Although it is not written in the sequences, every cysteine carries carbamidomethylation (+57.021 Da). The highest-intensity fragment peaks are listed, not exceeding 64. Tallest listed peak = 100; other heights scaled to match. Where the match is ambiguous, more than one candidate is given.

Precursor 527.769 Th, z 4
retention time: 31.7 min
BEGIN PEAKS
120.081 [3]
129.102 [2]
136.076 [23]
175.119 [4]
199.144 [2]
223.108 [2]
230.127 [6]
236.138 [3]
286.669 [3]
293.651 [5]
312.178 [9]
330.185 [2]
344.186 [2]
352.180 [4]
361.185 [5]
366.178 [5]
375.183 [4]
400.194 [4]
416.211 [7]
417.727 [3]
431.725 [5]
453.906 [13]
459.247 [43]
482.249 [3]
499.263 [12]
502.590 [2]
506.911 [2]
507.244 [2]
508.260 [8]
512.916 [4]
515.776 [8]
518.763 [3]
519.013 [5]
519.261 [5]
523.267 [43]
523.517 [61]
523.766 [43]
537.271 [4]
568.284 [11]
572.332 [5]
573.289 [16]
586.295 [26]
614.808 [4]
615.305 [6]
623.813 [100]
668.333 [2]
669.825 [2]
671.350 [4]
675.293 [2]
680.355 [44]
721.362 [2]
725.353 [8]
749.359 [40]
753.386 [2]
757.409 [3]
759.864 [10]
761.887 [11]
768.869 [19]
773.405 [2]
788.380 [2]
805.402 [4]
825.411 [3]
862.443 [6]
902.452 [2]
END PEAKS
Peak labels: 120.081 (F immonium); 136.076 (Y immonium); 175.119 (y1); 230.127 (y3++); 286.669 (y4++); 293.651 (b5++); 312.178 (y2); 330.185 (y5++); 344.186 (y8+++); 366.178 (b6-H2O++); 375.183 (b6++); 400.194 (b3); 416.211 (y10+++); 431.725 (b7++); 453.906 (y11+++); 459.247 (y3); 482.249 (b8++); 499.263 (b4); 508.260 (y12+++); 512.916 (b13+++); 515.776 (y8++); 523.267 (precursor-H2O++++); 523.517 (precursor-NH3++++); 523.766 (precursor-NH3++++ 13C); 537.271 (y13+++); 568.284 (b5-H2O); 572.332 (y4); 573.289 (y9++); 586.295 (b5); 614.808 (y10-H2O++); 615.305 (y10-NH3++); 623.813 (y10++); 668.333 (b11++); 671.350 (y11-H2O++); 680.355 (y11++); 721.362 (a6); 725.353 (b12++); 749.359 (b6); 759.864 (b13-H2O++); 761.887 (y12++); 768.869 (b13++); 773.405 (y6); 805.402 (y13++); 825.411 (b14++); 862.443 (b7); 902.452 (y7)
Leading candidate: NREVSYLTDKENSLFHR [99%]
Chemical formula: C91H142N28O30
Share of listed intensity explained: 93%
Bond coverage: 14 of 16
Precursor neutral mass: 2107.047 Da

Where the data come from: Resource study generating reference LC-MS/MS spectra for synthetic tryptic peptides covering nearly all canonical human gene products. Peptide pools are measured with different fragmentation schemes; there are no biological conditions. Sample conditions: run type: standard. Fragment ions were generated by HCD. The sample consists of synthetic peptides.